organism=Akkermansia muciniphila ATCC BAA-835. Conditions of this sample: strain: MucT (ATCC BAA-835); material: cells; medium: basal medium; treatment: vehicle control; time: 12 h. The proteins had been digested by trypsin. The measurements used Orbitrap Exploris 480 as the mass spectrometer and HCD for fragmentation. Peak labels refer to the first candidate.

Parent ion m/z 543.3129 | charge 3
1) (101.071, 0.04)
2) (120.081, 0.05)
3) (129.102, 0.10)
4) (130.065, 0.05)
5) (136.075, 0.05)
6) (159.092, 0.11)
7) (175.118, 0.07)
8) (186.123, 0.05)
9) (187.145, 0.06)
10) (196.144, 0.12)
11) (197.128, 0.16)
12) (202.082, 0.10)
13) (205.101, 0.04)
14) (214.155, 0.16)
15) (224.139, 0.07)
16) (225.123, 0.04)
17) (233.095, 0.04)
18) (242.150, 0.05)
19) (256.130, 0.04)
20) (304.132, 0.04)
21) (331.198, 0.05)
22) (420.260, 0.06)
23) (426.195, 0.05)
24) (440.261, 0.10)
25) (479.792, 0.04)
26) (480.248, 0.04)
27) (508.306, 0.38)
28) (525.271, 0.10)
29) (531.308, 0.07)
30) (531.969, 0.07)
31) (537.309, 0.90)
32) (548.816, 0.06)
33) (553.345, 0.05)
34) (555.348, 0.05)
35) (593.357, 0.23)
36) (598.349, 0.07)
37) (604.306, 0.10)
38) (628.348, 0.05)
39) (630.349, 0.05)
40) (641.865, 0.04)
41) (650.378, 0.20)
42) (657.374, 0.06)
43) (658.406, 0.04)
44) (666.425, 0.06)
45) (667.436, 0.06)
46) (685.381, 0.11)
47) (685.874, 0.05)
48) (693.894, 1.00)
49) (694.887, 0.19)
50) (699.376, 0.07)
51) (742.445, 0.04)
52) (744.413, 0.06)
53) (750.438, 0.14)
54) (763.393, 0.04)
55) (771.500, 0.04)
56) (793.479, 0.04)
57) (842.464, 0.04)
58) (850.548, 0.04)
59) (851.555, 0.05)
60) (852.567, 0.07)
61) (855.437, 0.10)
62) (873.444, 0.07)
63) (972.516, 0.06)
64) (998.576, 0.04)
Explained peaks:
m/z 101.071: a1
m/z 175.118: y1
m/z 202.082: int. SN
m/z 214.155: a2
m/z 224.139: b2-18
m/z 225.123: b2-17
m/z 242.150: b2
m/z 426.195: b4-17
m/z 479.792: y8^2
m/z 508.306: y9^2
m/z 525.271: b5-17
m/z 537.309: precursor-18^3
m/z 593.357: y11^2
m/z 628.348: y5-17
m/z 641.865: y12-17^2
m/z 650.378: y12^2
m/z 685.381: y13-17^2
m/z 693.894: y13^2
m/z 750.438: y14^2
m/z 998.576: y9-17
Candidates:
* QLSNVAGSLLNLSRR: secure
Mods: none
Elemental formula: C68H122N24O22
Theoretical neutral mass: 1626.9166 Da
Source protein: Uncharacterized protein (Amuc_1945, B2UNP2)
Neutral mass: 1626.917 Da
Order taken from the database: V5-A6, S8-R14
Likely interfering peptide: TMALLIPAPR, charge 2, m/z 541.82; its peaks: b2 233.095, b3 304.132, y4 440.261, y5 553.345, y6 666.425, y8 850.548